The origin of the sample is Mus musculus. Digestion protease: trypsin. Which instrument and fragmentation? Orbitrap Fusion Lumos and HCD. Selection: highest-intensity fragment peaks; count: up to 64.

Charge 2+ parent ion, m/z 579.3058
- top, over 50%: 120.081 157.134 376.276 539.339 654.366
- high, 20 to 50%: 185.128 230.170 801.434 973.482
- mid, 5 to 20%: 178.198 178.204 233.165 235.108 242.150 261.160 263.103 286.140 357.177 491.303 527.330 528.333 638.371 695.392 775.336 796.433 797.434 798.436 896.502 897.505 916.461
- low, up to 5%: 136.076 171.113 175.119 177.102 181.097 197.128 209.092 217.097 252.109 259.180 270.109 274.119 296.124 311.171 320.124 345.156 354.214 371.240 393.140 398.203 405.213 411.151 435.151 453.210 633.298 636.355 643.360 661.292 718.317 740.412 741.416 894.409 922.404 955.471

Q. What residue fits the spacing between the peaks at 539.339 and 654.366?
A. A residue mass of 115.027, that of aspartate (D), matches the observed gap of 115.027.

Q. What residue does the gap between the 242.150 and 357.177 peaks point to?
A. The observed gap, 115.027, agrees with the residue mass of aspartate (D), 115.027.

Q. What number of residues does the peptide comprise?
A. It contains 8 residues.

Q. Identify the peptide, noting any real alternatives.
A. ALGDFDYK[+229.1629]
Probability: 0.99

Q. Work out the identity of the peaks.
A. 376.276 [y1+ +K[+229.1629]]; 539.339 [y2+ +Y]; 654.366 [y3+ +D]; 801.434 [y4+ +F]; 916.461 [y5+ +D]; 973.482 [y6+ +G]; 185.128 [b2+ +AL]; 242.150 [b3+ +G]; 357.177 [b4+ +D]; 636.355 [y3-H2O+]; 955.471 [y6-H2O+]; 157.134 [a2+]; 171.113 [int LG]; 235.108 [int DF-CO]; 263.103 [int DF]; 286.140 [int LGD]; 320.124 [int GDF]; 435.151 [int GDFD]; 120.081 [imm F]; 136.076 [imm Y]; 230.170 [whole tag]

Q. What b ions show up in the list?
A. b2, b3 and b4.